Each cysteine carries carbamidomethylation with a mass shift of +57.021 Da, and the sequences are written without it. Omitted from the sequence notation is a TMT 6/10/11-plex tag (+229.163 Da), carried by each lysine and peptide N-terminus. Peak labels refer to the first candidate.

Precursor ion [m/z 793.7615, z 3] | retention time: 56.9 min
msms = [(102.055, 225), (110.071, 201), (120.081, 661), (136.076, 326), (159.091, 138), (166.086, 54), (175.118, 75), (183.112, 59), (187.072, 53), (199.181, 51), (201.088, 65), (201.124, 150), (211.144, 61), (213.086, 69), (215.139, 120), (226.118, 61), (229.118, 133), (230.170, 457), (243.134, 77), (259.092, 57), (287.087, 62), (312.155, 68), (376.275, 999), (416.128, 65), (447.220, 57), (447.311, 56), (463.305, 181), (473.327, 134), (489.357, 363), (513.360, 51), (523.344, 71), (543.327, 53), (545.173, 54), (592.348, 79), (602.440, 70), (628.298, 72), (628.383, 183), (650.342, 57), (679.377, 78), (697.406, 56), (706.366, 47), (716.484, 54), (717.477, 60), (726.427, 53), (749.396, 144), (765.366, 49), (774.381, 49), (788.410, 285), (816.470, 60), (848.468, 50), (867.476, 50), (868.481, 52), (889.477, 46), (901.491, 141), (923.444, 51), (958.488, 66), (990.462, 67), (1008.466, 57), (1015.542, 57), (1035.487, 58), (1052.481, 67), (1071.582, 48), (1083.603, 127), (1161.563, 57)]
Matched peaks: 376.275 [y1], 463.305 [y2], 592.348 [y3], 679.377 [y4], 923.444 [y6], 1052.481 [y7], 513.360 [b3], 628.383 [b4], 788.410 [b5], 901.491 [b6], 1083.603 [b8-18], 102.055 [immonium E], 230.170 [cleaved tag]
Proposed peptide: AIVDCIISIIEEN(+0.98)SESK
Conf.: 0.95
Explained intensity: 38%
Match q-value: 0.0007
Taxon: Homo sapiens
Measured neutral mass: 2378.263 Da
Order taken from the database: A1-V3, I7-I10, E12-N13

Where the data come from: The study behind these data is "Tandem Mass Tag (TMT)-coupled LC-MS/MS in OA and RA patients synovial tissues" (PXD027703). Taxonomy: Homo sapiens. Conditions of this sample: run type: fraction series; material: synovial tissue; mixed groups: rheumatoid arthritis pools and osteoarthritis pools; extract: high pH reversed-phase peptide fraction. Protein digestion was performed with trypsin. Measured on Q Exactive (HCD).